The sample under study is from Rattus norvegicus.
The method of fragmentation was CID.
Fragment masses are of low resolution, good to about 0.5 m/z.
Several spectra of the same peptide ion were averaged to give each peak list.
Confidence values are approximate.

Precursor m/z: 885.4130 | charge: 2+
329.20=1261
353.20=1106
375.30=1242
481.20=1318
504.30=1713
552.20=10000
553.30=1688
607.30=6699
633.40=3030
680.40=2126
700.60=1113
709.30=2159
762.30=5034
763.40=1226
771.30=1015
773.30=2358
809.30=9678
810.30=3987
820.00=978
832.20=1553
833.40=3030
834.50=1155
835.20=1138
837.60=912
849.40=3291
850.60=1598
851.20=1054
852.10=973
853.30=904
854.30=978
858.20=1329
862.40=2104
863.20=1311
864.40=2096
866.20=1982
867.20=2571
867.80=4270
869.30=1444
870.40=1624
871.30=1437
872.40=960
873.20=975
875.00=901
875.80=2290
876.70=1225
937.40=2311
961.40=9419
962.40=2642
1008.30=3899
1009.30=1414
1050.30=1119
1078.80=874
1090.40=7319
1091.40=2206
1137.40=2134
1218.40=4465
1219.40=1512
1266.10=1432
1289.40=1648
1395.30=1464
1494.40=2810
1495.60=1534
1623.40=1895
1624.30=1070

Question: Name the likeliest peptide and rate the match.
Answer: Q(pyro)LQQAQEAGAEEEVEK (99%)

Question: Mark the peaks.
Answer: {"353.20": "b3", "375.30": "y3", "481.20": "b4", "504.30": "y4", "552.20": "b5", "553.30": "b5 isotope", "633.40": "y5", "680.40": "b6", "709.30": "y13^2+", "762.30": "y6", "763.40": "y6 isotope", "773.30": "y14^2+", "809.30": "b7", "810.30": "b7 isotope", "833.40": "y7", "834.50": "y7 isotope", "862.40": "b8-H2O", "937.40": "b9", "961.40": "y9", "962.40": "y9 isotope", "1008.30": "b10", "1009.30": "b10 isotope", "1090.40": "y10", "1091.40": "y10 isotope", "1137.40": "b11", "1218.40": "y11", "1219.40": "y11 isotope", "1289.40": "y12"}

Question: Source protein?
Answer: Flap endonuclease 1 (Fen1, Q5XIP6), residues 110 to 125.

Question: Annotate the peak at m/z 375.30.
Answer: m/z 375.30 represents y3, namely the last 3 residues (VEK), charge 1+.

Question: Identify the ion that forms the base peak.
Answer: Peak at m/z 552.20, assigned b5: the first 5 residues (QLQQA), charge 1+.

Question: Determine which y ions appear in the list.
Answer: y3, y4, y5, y6, y7, y9, y10, y11, y12, y13 and y14.